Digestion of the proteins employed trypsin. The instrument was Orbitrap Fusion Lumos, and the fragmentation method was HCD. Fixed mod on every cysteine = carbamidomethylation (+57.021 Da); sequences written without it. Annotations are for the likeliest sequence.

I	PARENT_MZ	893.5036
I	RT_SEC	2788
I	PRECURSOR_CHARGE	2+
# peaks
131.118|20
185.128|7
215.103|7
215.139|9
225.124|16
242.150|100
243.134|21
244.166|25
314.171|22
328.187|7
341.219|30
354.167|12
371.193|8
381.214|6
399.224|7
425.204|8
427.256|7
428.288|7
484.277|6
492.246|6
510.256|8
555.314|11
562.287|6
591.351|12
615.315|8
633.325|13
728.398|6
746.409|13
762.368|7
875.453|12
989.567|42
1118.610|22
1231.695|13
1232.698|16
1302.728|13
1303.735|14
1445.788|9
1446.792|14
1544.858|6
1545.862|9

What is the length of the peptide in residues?
Peptide length = 16 residues.

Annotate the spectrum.
242.150  b2
989.567  y9
341.219  b3
244.166  y2
314.171  VE[+14.0157]A internal
1118.610  y10
243.134  VE[+14.0157] internal
1232.698  y11 M+1
225.124  b2-NH3
1303.735  y12 M+1
1446.792  y13 M+1
1302.728  y12
633.325  PTTVYA internal
1231.695  y11
591.351  y5
555.314  b5
1545.862  y14 M+1
215.139  VE[+14.0157]-CO internal
1445.788  y13
371.193  QVE[+14.0157] internal
399.224  PTTV internal
427.256  VE[+14.0157]AI internal
428.288  y4
215.103  E[+14.0157]A internal
185.128  AI internal
328.187  E[+14.0157]AI internal
484.277  b4
562.287  PTTVY internal
1544.858  y14

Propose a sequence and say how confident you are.
LQVE[+14.0157]AIEPTTVYALPK, probability 90%

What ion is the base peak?
Assignment for m/z 242.150: b2, i.e. the first 2 residues (LQ), charge 1+.